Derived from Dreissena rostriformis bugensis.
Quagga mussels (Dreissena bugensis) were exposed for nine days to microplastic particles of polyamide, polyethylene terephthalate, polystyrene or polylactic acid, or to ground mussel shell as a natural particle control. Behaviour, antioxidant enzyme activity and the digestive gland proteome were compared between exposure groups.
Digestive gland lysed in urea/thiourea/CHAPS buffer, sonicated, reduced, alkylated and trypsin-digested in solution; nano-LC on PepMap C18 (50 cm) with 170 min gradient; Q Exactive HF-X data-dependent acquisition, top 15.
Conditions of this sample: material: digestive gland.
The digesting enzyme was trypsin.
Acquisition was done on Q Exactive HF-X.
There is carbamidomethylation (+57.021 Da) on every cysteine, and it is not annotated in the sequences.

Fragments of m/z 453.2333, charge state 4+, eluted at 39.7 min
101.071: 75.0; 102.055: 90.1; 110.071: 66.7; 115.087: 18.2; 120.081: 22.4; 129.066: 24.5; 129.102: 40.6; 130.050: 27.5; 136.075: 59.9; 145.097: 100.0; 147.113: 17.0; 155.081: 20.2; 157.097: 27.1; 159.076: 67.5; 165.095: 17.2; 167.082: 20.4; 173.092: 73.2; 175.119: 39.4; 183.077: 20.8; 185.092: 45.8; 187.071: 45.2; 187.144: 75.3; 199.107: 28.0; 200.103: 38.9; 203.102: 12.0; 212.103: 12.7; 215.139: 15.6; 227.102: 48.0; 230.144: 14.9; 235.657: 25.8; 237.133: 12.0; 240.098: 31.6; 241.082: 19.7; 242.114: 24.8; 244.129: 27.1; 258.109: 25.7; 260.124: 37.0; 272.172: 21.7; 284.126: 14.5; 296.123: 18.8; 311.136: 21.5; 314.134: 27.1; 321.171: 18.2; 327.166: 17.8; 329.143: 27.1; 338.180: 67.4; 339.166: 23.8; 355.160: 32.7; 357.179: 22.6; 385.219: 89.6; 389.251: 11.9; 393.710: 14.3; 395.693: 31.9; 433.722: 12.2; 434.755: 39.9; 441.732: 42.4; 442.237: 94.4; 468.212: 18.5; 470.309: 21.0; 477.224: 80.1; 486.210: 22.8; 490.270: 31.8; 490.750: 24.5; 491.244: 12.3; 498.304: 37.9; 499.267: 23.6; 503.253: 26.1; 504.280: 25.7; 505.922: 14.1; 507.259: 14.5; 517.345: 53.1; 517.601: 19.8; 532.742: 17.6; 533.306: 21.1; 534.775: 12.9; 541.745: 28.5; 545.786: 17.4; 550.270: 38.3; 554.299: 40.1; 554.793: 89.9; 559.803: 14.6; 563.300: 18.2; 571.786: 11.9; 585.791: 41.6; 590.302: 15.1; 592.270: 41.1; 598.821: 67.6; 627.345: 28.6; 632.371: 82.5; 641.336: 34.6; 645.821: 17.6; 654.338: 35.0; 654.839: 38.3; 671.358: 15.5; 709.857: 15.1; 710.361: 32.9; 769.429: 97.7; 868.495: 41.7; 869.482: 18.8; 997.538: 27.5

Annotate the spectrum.
- y1+ +K, 147.113
- y4+ +TLR, 517.345
- y5+ +D, 632.371
- y6+ +H, 769.429
- y6++, 385.219
- y7+ +V, 868.495
- y7++, 434.755
- y8+ +E, 997.538
- y9++ +Q, 563.300
- y10++ +A, 598.821
- y11+++ +Q, 442.237
- y13+++ +PE, 517.601
- b2+ +TA, 173.092
- b3+ +S, 260.124
- b4+ +P, 357.179
- y1-H2O+, 129.102
- y8-H2O++, 490.270
- y9-H2O++, 554.299
- y9-NH3++, 554.793
- y10-NH3++, 590.302
- y11-NH3++, 654.338
- b2-H2O+, 155.081
- b3-H2O+, 242.114
- b4-H2O+, 339.166
- b5-H2O+, 468.212
- a2+, 145.097
- internal SPE-H2O, 296.123
- internal EQA-H2O, 311.136
- internal SPE, 314.134
- internal EQA, 329.143
- internal PEQ, 355.160
- immonium Q, 101.071
- immonium E, 102.055
- immonium H, 110.071
- y11-NH3++ isotope, 654.839

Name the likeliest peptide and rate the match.
TASPEQAQEVHDTLRK [99%]

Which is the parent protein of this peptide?
Triosephosphate isomerase (DPMN_130330, A0A9D4H4Y6, Dreissena polymorpha), residues 178 to 193.